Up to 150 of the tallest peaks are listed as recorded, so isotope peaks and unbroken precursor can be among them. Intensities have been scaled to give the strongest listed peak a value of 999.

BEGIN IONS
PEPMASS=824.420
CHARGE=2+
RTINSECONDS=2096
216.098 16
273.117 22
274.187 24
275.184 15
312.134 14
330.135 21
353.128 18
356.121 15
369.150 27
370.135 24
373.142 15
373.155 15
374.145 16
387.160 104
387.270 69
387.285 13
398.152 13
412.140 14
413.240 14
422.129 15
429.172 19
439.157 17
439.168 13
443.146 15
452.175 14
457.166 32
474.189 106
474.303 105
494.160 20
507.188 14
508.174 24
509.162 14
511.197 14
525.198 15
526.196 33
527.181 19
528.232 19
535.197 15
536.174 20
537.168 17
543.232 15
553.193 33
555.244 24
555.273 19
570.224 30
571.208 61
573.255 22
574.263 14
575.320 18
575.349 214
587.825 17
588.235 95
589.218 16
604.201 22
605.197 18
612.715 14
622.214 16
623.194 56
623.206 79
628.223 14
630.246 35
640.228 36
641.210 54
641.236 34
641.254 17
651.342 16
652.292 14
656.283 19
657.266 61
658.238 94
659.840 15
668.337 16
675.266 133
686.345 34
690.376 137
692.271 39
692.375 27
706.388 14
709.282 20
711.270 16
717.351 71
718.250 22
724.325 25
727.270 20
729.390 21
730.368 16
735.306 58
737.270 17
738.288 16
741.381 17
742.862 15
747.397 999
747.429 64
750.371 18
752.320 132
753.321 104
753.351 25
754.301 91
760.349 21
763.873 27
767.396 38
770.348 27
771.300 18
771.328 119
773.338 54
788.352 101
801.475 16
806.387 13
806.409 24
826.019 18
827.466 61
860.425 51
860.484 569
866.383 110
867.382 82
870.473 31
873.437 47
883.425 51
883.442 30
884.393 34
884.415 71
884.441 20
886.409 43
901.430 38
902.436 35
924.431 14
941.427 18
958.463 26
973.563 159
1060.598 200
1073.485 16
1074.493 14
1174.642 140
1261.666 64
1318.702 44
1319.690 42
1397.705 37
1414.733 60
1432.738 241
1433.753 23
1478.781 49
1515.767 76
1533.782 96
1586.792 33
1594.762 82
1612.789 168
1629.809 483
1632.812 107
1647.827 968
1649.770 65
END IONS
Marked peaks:
y2 274.187
y3 387.270
y4 474.303
y5 575.349
y6 690.376
y7 747.397
y8 860.484
y9 973.563
y10 1060.598
y11 1174.642
y11^2 587.825
y12 1261.666
y13 1318.702
y14 1432.738
y15 1533.782
y15^2 767.396
b2 216.098
b3 330.135
b4 387.160
b5 474.189
b6 588.235
b7 675.266
b8 788.352
b9 901.430
b10 958.463
b11 1073.485
y7-H2O 729.390
y7-NH3 730.368
y13-NH3^2 651.342
y14-H2O 1414.733
y15-H2O 1515.767
b3-H2O 312.134
b4-H2O 369.150
b4-NH3 370.135
b5-NH3 457.166
b6-H2O 570.224
b6-NH3 571.208
b7-NH3 658.238
b8-H2O 770.348
b8-NH3 771.328
b9-H2O 883.425
b9-NH3 884.415
b10-NH3 941.427
a9 873.437
prec 1647.827
int TNG 273.117
b9 M+1 902.436
b11 M+1 1074.493
y14 M+1 1433.753
What it could be:
1) NTNGSNSLLGDTSLVR: high, 99%
Formula: C66H114N22O27 | Theoretical neutral mass: 1646.8224 Da | Share of listed intensity explained: 60% | Cleavages seen: 14 of 15 | Protein match: TonB-dependent receptor (CCNA_02910, A0A0H3CBS1) | Residues: 456-471 | Protein's organism: Caulobacter vibrioides | Residues whose order the peaks leave open: V15-R16

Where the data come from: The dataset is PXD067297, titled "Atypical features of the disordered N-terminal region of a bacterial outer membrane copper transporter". Origin (species): Caulobacter vibrioides NA1000. Experimental condition: strain: NA1000; medium: PYE. The proteins had been digested by trypsin. The instrument was timsTOF Pro.